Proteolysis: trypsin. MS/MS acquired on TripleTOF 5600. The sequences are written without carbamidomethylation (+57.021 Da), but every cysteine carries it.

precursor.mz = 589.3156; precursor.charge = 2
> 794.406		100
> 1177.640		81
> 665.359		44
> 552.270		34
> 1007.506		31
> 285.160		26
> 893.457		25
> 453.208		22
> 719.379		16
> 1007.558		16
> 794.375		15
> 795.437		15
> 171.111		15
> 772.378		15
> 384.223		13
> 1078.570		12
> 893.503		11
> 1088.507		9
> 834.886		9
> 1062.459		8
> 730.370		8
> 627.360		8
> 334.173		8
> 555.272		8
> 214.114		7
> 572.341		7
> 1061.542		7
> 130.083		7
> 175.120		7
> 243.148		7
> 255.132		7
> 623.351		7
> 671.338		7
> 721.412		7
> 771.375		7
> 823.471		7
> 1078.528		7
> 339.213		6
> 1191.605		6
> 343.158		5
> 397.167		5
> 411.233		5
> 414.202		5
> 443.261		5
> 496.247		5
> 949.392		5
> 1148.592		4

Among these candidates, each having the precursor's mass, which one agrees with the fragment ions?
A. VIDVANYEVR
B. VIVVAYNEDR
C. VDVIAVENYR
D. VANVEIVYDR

D, that is, VANVEIVYDR.

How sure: very high, 99%
Labelled peaks: 175.120 -> y1, 453.208 -> y3, 552.270 -> y4, 665.359 -> y5, 794.406 -> y6, 893.457 -> y7, 1007.506 -> y8, 1078.570 -> y9, 171.111 -> b2, 285.160 -> b3, 384.223 -> b4, 1061.542 -> y9-NH3, 496.247 -> b5-NH3, 343.158 -> internal NVE